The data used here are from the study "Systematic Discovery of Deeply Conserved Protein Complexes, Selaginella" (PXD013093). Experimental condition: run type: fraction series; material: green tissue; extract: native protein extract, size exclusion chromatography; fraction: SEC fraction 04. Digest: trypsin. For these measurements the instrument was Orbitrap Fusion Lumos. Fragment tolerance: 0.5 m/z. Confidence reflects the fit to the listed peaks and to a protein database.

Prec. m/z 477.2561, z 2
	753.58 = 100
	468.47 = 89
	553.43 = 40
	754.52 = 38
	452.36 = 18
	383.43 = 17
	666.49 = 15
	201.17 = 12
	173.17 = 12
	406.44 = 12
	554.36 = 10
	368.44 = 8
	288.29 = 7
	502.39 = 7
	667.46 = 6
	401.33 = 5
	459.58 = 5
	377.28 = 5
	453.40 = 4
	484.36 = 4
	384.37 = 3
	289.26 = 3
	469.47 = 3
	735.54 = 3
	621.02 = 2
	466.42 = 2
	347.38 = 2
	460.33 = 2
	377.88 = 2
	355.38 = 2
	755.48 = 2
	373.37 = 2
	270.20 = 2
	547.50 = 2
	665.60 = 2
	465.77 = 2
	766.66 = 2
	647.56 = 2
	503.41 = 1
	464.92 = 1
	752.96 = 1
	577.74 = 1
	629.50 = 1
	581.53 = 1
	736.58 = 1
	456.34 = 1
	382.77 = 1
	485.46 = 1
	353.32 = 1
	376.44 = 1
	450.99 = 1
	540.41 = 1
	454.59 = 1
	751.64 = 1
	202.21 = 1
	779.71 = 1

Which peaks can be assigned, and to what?
173.17 a2, 201.17 b2, 288.29 b3, 289.26 y2, 377.28 y6²⁺, 383.43 b4-H2O, 401.33 b4, 452.36 y3, 453.40 y3 13C, 468.47 precursor-H2O²⁺, 484.36 b5-H2O, 485.46 b5-H2O 13C, 502.39 b5, 503.41 b5 13C, 553.43 y4, 554.36 y4 13C, 666.49 y5, 667.46 y5 13C, 735.54 y6-H2O, 736.58 y6-H2O 13C, 753.58 y6, 754.52 y6 13C

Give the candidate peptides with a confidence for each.
SLSITYNR [99%]

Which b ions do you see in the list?
b2, b3, b4 and b5.